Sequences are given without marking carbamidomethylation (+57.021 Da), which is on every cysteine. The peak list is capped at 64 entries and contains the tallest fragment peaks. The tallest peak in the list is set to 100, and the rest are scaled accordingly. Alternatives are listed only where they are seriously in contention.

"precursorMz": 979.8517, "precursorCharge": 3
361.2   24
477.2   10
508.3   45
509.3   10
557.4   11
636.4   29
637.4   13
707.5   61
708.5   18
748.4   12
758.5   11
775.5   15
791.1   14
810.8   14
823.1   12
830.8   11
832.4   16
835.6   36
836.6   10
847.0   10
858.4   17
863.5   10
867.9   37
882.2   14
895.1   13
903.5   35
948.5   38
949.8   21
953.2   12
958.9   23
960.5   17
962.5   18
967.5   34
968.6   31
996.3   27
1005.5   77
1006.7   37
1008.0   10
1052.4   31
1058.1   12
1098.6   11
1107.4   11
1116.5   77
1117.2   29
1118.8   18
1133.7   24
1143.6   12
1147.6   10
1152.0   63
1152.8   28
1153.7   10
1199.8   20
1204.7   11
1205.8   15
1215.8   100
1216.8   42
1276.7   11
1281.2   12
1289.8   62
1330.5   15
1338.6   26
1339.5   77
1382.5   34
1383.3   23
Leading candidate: TLQHFPPMNVAEAILAAQGLQAQFVSR
Match confidence: very strong
Modified residues: none | Formula: C132H209N37O37S | Calculated monoisotopic mass: 2936.5331 Da | Backbone bonds with an ion: 12 of 26 | From protein: Uncharacterized protein (Tb05.45E22.350, Q57Z41) | Stretches of unproven order: T1-I14, L15-A16
Fragment matches:
b23++ 1215.8
b21++ 1116.5
y9 1005.5
b22++ 1152.0
y6 707.5
y4 508.3
y8 948.5
b16++ 867.9
y9 M+1 1006.7
y7 835.6
b26++ 1382.5
b20++ 1052.4
y5 636.4
b25++ 1338.6
y10 1133.7
y3 361.2
y6 M+1 708.5
b16-H2O++ 858.4
b14++ 775.5
y5 M+1 637.4
b15-H2O++ 823.1
y21-H2O++ 1098.6
y11 1204.7
y4 M+1 509.3
y7 M+1 836.6

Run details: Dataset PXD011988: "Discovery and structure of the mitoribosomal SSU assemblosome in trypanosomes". This one is from Trypanosoma brucei brucei TREU927. Affinity-purified small subunit assembly intermediate of the Trypanosoma brucei mitochondrial ribosome was analysed by LC-MS/MS to inventory mitoribosomal proteins and maturation factors. The inventory supported a cryo-EM structure. No comparison groups are designed. Reduction (TCEP), alkylation (iodoacetamide), Lys-C and trypsin digestion, Sep-Pak tC18 cleanup; LC-MS/MS on LTQ Orbitrap Elite, 120,000 resolution MS1, ion trap fragmentation. Recorded for this sample: strain: TREU927; material: affinity-purified mitoribosomal small subunit assembly intermediate. Protein digestion was performed with trypsin. The instrument used was LTQ Orbitrap Elite. Expect fragment mass errors of up to 0.5 m/z.